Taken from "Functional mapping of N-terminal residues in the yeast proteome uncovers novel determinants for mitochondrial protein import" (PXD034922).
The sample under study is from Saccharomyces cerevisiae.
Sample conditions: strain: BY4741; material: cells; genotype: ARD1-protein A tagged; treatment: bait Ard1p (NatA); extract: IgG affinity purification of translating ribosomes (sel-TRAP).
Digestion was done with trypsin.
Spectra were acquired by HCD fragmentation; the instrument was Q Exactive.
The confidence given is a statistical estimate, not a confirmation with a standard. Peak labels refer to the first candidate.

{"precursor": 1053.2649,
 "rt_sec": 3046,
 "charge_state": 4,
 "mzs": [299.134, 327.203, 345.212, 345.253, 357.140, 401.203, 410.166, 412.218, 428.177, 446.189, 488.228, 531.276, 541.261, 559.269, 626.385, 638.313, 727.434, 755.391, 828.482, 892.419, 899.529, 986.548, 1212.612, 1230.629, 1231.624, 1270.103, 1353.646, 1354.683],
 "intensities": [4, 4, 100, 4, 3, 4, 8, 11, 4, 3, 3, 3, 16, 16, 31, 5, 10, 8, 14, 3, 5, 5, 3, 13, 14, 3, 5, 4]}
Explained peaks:
345.212	y3 +PTK
626.385	y6 +PAI
727.434	y7 +T
828.482	y8 +T
986.548	y10 +SA
1230.629	y12 +DE
401.203	b4
488.228	b5 +S
559.269	b6 +A
755.391	b8 +PV
327.203	y3-H2O
1212.612	y12-H2O
541.261	b6-H2O
638.313	b7-H2O
531.276	a6
446.189	int. TEQS
1231.624	y12 iso1
Putative peptide: SAIESAPVPPSEQVKEETEVAETEQSNIDESATTPAIPTK
Est. probability: 90%
Chemical formula: C178H289N45O72; Error: -0.7 ppm; Matched intensity: 83%; Cleavages seen: 10 of 39; Protein match: Eukaryotic initiation factor 4F subunit p150 (TIF4631, P39935); Location: 333-372; Taxon: Saccharomyces cerevisiae; Residues the ladder does not order: S1-E4, P7-V8, P9-I28, D29-E30, S31-A32, P35-I37, P38-K40